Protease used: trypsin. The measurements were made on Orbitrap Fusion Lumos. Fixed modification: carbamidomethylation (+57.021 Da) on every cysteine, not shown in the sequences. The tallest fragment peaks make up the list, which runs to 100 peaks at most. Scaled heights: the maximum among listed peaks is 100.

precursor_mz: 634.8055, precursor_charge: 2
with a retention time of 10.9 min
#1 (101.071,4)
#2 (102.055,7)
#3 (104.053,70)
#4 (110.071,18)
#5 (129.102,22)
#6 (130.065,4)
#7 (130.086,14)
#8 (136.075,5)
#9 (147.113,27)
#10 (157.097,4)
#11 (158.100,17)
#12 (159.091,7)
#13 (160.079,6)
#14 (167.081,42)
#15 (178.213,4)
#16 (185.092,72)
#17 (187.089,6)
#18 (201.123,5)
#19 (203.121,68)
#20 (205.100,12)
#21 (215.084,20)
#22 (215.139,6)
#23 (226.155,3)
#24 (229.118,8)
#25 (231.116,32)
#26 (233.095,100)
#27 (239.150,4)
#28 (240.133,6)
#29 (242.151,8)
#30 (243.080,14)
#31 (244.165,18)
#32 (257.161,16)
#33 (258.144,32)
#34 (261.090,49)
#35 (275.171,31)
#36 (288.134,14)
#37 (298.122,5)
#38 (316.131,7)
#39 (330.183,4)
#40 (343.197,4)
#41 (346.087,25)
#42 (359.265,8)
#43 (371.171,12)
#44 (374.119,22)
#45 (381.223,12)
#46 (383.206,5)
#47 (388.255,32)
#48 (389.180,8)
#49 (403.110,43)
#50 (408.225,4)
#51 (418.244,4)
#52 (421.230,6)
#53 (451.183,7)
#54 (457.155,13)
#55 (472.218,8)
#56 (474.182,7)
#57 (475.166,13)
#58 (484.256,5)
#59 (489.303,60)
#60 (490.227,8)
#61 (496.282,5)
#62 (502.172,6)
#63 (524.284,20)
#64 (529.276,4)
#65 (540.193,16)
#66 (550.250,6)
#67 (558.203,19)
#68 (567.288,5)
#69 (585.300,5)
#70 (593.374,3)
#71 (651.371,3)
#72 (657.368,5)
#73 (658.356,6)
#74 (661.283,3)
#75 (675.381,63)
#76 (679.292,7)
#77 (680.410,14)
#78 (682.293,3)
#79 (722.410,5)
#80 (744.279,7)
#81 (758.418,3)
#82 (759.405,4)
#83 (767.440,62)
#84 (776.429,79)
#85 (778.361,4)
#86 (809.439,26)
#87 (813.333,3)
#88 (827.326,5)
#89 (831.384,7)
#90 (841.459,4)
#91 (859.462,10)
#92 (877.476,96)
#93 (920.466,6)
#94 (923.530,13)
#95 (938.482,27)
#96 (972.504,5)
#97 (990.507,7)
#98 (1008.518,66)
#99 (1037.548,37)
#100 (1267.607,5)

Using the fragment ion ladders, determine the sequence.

The precursor at m/z 634.8055 with charge 2+ has a neutral mass of 1267.596 Da.

y series, C-terminal residue first, counted from water plus a proton (19.018):
y1 147.113: +128.095 = K
y2 275.171: +128.058 = Q
y3 388.255: +113.084 = L/I
y4 489.303: +101.048 = T
y5 675.381: +186.078 = W
y6 776.429: +101.048 = T
y7 877.476: +101.047 = T
y8 1008.518: +131.042 = M
Beyond the last y ion, up to the whole peptide (MH+): 260.09 = tentatively E + M, order unknown

Result: {260.09}MTTWTLQK, incomplete where a mass is shown. L is written for L/I.

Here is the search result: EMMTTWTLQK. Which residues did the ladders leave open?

260.09 Da is EM, whose residues add up to 260.083.
Its calculated mass is 1267.594 Da, and the precursor gives 1267.596.

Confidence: 0.99
Matched peaks: 147.11: y1; 275.17: y2; 388.26: y3; 489.30: y4; 675.38: y5; 776.43: y6; 877.48: y7; 1008.52: y8; 261.09: b2; 129.10: y1-H2O; 130.09: y1-NH3; 257.16: y2-H2O; 258.14: y2-NH3; 657.37: y5-H2O; 658.36: y5-NH3; 758.42: y6-H2O; 759.41: y6-NH3; 859.46: y7-H2O; 990.51: y8-H2O; 243.08: b2-H2O; 374.12: b3-H2O; 475.17: b4-H2O; 102.06: a1; 233.10: a2; 215.14: internal-TL; 242.15: internal-LQ; 288.13: internal-TW; 343.20: internal-TLQ; 371.17: internal-TTW-H2O; 389.18: internal-TTW; 490.23: internal-TTWT; 529.28: internal-WTLQ; 101.07: imm. Q; 104.05: imm. M; 159.09: imm. W